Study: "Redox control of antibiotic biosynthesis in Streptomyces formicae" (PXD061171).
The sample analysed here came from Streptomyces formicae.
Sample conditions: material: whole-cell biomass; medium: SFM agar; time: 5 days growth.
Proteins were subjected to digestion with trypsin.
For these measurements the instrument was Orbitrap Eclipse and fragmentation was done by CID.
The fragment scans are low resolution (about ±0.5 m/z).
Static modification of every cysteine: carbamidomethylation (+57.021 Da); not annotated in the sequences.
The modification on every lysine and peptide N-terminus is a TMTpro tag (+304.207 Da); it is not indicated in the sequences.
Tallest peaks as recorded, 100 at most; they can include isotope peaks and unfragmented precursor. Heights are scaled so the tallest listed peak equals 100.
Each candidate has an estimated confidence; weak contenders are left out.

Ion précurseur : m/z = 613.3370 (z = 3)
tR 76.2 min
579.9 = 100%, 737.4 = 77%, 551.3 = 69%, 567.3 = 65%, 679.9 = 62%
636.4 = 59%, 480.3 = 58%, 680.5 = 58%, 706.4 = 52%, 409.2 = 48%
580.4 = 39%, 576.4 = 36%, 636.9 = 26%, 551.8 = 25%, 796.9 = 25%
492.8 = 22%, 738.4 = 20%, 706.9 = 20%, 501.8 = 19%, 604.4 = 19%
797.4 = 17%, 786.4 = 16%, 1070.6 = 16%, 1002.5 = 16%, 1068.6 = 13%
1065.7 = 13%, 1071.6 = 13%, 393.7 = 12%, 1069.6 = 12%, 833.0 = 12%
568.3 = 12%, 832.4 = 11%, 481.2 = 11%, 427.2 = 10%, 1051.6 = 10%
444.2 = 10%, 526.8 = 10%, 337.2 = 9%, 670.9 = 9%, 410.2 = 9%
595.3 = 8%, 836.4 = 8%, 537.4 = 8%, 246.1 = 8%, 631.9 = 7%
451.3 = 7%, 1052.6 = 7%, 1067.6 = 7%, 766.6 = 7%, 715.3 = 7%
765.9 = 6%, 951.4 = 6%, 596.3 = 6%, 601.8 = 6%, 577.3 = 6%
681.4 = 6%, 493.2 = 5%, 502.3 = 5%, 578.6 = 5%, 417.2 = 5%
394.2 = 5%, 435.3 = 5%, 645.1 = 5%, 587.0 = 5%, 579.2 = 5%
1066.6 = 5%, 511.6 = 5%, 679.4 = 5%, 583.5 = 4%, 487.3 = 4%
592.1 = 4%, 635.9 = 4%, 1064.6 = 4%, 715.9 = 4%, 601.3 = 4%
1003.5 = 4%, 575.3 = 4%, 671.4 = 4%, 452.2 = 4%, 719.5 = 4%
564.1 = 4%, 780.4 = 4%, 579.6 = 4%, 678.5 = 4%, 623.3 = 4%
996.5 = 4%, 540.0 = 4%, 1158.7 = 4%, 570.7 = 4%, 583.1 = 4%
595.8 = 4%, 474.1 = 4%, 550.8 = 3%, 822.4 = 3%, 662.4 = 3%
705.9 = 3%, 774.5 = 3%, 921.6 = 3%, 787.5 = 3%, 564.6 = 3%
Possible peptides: {"GDVPITDVGLSAYAR": 0.99}
Modifications: only the fixed ones | Formula: C75[13C]7H133N19[15N]2O26 | Precursor mass error: -0.8 ppm | Explained intensity: 66% | Bond coverage: 12 of 14 | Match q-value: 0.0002 | Source protein: Putative lipoprotein (KY5_4872, A0A291QDK6) | Position in protein: 152-166 | Taxon: Streptomyces formicae | Order not fixed by the main ion series: G1-V3
Labelled peaks: b9++ = 579.9; y7 = 737.4; b8++ = 551.3; y5 = 567.3; b11++ = 679.9; b10++ = 636.4; y4 = 480.3; y6 = 680.5; b12-H2O++ = 706.4; y3 = 409.2; b3 = 576.4; b13++ = 796.9; b7-H2O++ = 492.8; y7 iso1 = 738.4; b7++ = 501.8; b5 = 786.4; b7 = 1002.5; b5++ = 393.7; y5 iso1 = 568.3; b14++ = 832.4; y4 iso1 = 481.2; b6++ = 444.2; y10++ = 526.8; b4++ = 337.2; b11-H2O++ = 670.9; y3 iso1 = 410.2; y8 = 836.4; y2 = 246.1; y12++ = 631.9; y9 = 951.4; b3 iso1 = 577.3; b7 iso1 = 1003.5; b9 = 1158.7; y6-H2O = 662.4; b5 iso1 = 787.5